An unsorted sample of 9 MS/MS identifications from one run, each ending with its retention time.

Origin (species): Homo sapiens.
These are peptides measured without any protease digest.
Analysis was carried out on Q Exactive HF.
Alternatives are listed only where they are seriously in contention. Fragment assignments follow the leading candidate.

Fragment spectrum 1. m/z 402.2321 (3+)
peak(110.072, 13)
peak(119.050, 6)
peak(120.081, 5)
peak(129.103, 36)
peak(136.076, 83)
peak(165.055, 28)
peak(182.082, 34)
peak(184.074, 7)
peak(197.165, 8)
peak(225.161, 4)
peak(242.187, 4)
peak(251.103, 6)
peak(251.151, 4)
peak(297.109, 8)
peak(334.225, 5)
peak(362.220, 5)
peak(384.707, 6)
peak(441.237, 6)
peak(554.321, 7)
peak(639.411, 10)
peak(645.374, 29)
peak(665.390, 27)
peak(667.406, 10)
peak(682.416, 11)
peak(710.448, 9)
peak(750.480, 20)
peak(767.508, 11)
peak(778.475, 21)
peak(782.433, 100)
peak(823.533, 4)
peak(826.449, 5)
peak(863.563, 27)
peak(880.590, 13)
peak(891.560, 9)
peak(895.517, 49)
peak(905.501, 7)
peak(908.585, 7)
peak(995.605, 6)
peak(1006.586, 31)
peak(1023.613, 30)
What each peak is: imm. Y 136.08, y1 182.08, b8-17 1006.59, b8 1023.61, b5-17 665.39, b6-17 778.48, imm. H 110.07, a7 880.59, b5 682.42, b7-17 891.56, y2 297.11, b7 908.59, internal-LHFR 554.32, internal-HFR 441.24, y6 826.45, b3-17 362.22, imm. F 120.08, internal-LH 251.15, b2 242.19, b2-17 225.16
Candidate: KLHFRILDY, 99%
Retention time: 53.3 min

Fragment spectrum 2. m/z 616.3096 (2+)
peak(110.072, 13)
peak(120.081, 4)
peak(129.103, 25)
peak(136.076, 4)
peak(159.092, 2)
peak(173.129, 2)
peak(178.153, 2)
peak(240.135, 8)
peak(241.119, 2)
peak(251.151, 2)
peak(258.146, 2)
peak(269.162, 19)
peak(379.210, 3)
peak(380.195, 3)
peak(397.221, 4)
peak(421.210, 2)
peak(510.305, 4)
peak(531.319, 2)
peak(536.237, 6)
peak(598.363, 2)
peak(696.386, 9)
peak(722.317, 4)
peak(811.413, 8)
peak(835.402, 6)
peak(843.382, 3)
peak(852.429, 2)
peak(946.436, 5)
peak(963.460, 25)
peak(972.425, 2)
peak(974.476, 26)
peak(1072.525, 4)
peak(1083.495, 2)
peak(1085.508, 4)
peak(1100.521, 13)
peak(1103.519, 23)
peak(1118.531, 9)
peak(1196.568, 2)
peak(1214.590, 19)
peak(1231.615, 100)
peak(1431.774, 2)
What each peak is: prec 1231.62, y7 974.48, b7 963.46, y8 1103.52, y2 269.16, b8 1100.52, imm. H 110.07, y5 696.39, y6 811.41, b2-18 240.14, b6 835.40, b4 536.24, b7-17 946.44, y8-18 1085.51, a8 1072.53, imm. Y 136.08, b5 722.32, y4 510.31, y3 397.22, y3-17 380.20, y3-18 379.21, b8-17 1083.50, y2-18 251.15, b2 258.15, b3 421.21, b2-17 241.12, imm. W 159.09
Candidate: KEYDWLQHL, 99%
Retention time: 62.3 min

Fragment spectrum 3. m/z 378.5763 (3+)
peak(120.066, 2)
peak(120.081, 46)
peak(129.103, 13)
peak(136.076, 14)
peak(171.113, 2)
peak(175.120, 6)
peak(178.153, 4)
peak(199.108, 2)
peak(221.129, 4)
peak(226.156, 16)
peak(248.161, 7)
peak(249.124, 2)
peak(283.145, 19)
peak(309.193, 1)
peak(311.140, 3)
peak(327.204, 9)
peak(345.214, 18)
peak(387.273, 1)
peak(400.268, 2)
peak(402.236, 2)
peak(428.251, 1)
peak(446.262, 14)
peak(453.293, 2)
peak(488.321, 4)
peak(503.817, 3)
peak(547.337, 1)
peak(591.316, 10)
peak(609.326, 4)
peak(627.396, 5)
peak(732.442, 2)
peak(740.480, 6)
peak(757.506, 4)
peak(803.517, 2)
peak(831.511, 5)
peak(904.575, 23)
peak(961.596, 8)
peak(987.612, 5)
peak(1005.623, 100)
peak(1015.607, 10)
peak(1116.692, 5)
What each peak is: y8 1005.62, imm. F 120.08, y7 904.58, y1 175.12, y6-17 740.48, y8-18 987.61, y5-17 627.40, internal-TF-28 221.13, y6 757.51, y4 488.32, internal-TF 249.12, y3 387.27
Candidate: KTFLRTLVR, 99%
Retention time: 37.3 min

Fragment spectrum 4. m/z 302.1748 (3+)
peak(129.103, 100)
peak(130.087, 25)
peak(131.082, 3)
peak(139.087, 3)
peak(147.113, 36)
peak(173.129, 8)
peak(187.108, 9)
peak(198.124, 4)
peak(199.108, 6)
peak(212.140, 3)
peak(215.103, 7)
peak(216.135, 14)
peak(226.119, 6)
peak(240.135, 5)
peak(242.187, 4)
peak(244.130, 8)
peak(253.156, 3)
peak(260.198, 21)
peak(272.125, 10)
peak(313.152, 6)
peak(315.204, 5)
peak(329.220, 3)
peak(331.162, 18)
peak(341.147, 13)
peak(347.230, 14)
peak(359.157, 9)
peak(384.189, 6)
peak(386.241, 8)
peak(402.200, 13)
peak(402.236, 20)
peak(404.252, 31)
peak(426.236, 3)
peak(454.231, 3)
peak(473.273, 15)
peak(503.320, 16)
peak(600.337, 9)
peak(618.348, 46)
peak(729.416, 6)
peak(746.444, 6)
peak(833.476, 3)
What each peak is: y1-18 129.10, y6 618.35, y1 147.11, y4 404.25, y1-17 130.09, y2 260.20, internal-SKD 331.16, y5 503.32, internal-SK 216.14, y3 347.23, b4 402.20, internal-DVG 272.13, internal-DVGS 359.16, y6-18 600.34, internal-DV-28 187.11, y4-18 386.24, internal-KD 244.13, internal-DV 215.10, internal-SKD-18 313.15, b4-18 384.19, y7 746.44, y7-17 729.42, internal-SK-18 198.12, y2-18 242.19, a2 131.08, y3-18 329.22, y8 833.48
Candidate: ASKDVGSLK, 99%
Retention time: 24.3 min

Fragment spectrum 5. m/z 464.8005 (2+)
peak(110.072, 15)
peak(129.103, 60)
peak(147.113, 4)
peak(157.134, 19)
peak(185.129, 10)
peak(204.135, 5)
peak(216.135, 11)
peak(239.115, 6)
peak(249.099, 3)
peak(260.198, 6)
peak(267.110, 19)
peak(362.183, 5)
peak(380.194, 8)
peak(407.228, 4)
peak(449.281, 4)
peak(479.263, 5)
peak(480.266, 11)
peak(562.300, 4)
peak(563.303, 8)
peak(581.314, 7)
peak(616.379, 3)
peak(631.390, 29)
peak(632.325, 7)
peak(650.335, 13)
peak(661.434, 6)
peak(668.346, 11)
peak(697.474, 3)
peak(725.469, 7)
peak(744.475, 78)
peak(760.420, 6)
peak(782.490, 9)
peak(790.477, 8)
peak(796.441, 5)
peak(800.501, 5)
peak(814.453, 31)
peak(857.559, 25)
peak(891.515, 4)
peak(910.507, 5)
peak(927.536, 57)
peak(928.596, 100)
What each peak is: prec 928.60, y7 744.48, y1-18 129.10, y6 631.39, y8 857.56, a2 157.13, b2 185.13, b8 782.49, b7 725.47, y2 204.14, y1 147.11, a7 697.47
Candidate: ALIARSLGK, 95%
Retention time: 34.3 min

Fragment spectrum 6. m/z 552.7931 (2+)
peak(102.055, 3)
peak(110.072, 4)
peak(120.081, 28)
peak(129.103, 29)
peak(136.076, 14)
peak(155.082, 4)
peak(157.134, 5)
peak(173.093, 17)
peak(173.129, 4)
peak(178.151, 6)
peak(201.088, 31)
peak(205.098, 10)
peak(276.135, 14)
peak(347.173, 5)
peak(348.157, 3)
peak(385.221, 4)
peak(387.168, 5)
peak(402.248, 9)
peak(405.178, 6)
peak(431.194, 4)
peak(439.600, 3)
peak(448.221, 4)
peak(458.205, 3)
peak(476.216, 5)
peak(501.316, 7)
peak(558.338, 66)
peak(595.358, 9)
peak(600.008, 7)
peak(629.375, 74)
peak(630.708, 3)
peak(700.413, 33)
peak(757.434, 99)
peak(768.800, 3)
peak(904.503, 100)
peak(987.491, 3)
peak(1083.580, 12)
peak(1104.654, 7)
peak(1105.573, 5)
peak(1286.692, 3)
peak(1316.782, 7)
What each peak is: y9 904.50, y8 757.43, y6 629.38, y5 558.34, y7 700.41, b2 201.09, imm. F 120.08, a2 173.09, internal-FGA 276.14, internal-FG 205.10, y3 402.25, y4 501.32, b4 405.18, b5 476.22, b4-18 387.17, internal-FGAA 347.17, a5 448.22, y3-17 385.22, b3 348.16, imm. E 102.06, b5-18 458.21
Candidate: AEFGAAGVNRL, 99%
Retention time: 50.9 min

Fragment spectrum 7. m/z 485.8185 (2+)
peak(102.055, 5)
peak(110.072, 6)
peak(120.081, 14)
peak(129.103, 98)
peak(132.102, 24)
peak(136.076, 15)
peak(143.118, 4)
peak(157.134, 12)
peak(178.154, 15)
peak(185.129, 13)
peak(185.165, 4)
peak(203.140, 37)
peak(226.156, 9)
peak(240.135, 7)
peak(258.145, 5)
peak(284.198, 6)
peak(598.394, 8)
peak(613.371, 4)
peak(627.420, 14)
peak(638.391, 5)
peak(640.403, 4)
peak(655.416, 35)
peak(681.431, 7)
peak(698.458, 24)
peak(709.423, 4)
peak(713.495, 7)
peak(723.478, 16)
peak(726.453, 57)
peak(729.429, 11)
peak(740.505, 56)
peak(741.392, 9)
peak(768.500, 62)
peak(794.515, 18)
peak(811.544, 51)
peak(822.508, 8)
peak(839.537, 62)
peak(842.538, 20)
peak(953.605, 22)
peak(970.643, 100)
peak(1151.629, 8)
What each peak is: b7 768.50, b8 839.54, a7 740.51, a8 811.54, y2 203.14, b6 655.42, y1 132.10, y8 842.54, a6 627.42, y2-18 185.13, b8-17 822.51, y7 713.50, b2-18 240.14, internal-GIL 284.20, imm. E 102.06, b2 258.15, b6-17 638.39
Candidate: KEKVGILAI, 99%
Retention time: 49.8 min

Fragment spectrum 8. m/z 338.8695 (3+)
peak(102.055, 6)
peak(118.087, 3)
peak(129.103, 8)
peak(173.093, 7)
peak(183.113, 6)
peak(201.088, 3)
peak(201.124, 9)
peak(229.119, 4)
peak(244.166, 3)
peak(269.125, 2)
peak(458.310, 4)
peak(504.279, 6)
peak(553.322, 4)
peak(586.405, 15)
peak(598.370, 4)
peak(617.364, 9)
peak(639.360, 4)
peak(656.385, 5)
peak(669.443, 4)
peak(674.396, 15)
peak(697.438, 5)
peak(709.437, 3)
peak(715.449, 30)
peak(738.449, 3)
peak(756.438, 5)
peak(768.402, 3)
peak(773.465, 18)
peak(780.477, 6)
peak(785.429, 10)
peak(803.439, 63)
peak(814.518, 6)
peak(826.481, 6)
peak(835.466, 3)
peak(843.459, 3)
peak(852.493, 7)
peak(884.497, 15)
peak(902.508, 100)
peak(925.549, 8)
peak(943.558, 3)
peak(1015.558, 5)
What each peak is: y6 715.45, y5 586.41, y8-18 925.55, a2 173.09, imm. E 102.06, y7 814.52, b7 826.48, y6-18 697.44, y4 458.31, y1 118.09, b2 201.09, y8 943.56
Candidate: AEVEKRLAV, 99%
Retention time: 34.0 min

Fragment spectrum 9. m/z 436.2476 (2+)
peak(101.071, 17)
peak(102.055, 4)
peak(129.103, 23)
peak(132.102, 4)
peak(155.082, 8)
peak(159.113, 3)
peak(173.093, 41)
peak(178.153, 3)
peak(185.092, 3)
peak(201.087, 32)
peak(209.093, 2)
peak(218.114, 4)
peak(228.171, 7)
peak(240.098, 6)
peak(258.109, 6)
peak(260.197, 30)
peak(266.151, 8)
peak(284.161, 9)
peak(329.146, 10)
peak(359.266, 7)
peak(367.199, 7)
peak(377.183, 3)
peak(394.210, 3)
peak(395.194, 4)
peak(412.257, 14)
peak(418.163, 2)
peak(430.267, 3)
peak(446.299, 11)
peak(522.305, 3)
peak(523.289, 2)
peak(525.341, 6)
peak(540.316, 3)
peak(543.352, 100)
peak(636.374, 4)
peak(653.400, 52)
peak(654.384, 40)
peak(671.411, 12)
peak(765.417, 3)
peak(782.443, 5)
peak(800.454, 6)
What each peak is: y5 543.35, y6-18 653.40, a2 173.09, y6-17 654.38, b2 201.09, y2 260.20, imm. Q 101.07, internal-PSVK 412.26, y6 671.41, y4 446.30, b3 329.15, internal-PSV 284.16, internal-PSV-18 266.15, y3 359.27, internal-VK 228.17, y5-18 525.34, internal-EQ-18 240.10, internal-EQ 258.11, y7 800.45, y7-18 782.44, imm. E 102.06, y1 132.10, internal-PS 185.09
Candidate: AEQPSVKL, 99%
Retention time: 40.7 min